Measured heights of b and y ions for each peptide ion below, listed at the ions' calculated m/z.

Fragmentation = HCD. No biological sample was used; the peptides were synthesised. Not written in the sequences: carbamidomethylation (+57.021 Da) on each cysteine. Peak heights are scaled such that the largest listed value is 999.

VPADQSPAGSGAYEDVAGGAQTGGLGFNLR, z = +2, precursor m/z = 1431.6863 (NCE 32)
175.119 : 233 [y1],
197.128 : 183 [b2],
268.166 : 70 [b3],
288.203 : 195 [y2],
383.193 : 81 [b4],
402.246 : 272 [y3],
511.251 : 455 [b5],
549.314 : 118 [y4],
598.283 : 689 [b6],
606.336 : 584 [y5],
695.336 : 13 [b7],
719.420 : 356 [y6],
766.373 : 289 [b8],
776.441 : 202 [y7],
823.394 : 141 [b9],
833.463 : 330 [y8],
910.427 : 198 [b10],
934.510 : 400 [y9],
967.448 : 39 [b11],
1038.485 : 197 [b12],
1062.569 : 510 [y10],
1133.048 : 148 [y24^2],
1133.606 : 299 [y11],
1190.628 : 301 [y12],
1247.649 : 999 [y13],
1318.686 : 610 [y14],
1330.591 : 40 [b14],
1417.755 : 193 [y15],
1445.618 : 24 [b15],
1532.782 : 414 [y16],
1661.824 : 128 [y17],
1800.803 : 17 [b20],
1928.862 : 67 [b21],
1952.946 : 203 [y20]

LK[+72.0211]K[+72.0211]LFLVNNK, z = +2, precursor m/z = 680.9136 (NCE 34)
147.113 : 179 [y1],
261.156 : 422 [y2],
314.207 : 810 [b2],
375.199 : 717 [y3],
474.267 : 461 [y4],
514.324 : 597 [b3],
587.351 : 447 [y5],
624.372 : 52 [y9^2],
627.408 : 120 [b4],
734.420 : 630 [y6],
774.476 : 153 [b5],
847.504 : 639 [y7],
887.560 : 47 [b6],
1047.620 : 999 [y8]

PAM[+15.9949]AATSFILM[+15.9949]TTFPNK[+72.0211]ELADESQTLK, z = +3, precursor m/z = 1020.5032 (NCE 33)
147.113 : 253 [y1],
169.097 : 187 [b2],
260.197 : 133 [y2],
316.133 : 228 [b3],
361.245 : 128 [y3],
387.170 : 226 [b4],
458.207 : 148 [b5],
489.303 : 67 [y4],
559.254 : 173 [b6],
576.335 : 149 [y5],
646.286 : 60 [b7],
705.378 : 223 [y6],
772.894 : 155 [y13^2],
793.355 : 357 [b8],
820.405 : 305 [y7],
846.428 : 200 [y14^2],
891.442 : 339 [y8],
906.439 : 386 [b9],
1004.526 : 265 [y9],
1019.523 : 164 [b10],
1020.993 : 999 [y17^2],
1133.568 : 234 [y10],
1166.558 : 104 [b11],
1267.606 : 75 [b12],
1333.685 : 113 [y11],
1447.728 : 89 [y12],
1544.780 : 630 [y13],
1691.849 : 71 [y14]

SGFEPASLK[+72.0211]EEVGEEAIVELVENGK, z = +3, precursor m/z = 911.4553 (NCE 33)
147.113 : 452 [y1],
204.134 : 999 [y2],
292.129 : 456 [b3],
421.172 : 404 [b4],
589.262 : 168 [b6],
676.294 : 140 [b7],
789.378 : 543 [b8],
989.494 : 242 [b9],
1118.536 : 143 [b10],
1247.579 : 307 [b11],
1346.647 : 193 [b12]

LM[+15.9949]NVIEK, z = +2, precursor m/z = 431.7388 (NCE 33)
147.113 : 999 [y1],
261.127 : 548 [b2],
276.155 : 678 [y2],
375.170 : 325 [b3],
375.197 : 39 [y6^2],
389.239 : 774 [y3],
474.238 : 435 [b4],
488.308 : 274 [y4],
587.322 : 76 [b5],
602.351 : 976 [y5],
716.365 : 261 [b6],
749.386 : 920 [y6]

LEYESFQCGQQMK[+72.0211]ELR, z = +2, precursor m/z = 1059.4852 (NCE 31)
175.119 : 710 [y1],
243.134 : 999 [b2],
288.203 : 440 [y2],
406.197 : 444 [b3],
417.246 : 627 [y3],
535.240 : 287 [b4],
617.362 : 526 [y4],
622.272 : 149 [b5],
748.402 : 372 [y5],
769.340 : 109 [b6],
792.369 : 24 [y12^2],
876.461 : 428 [y6],
897.399 : 29 [b7],
915.887 : 5 [b14^2],
1004.519 : 170 [y7],
1061.541 : 710 [y8],
1114.451 : 31 [b9],
1221.571 : 13 [y9]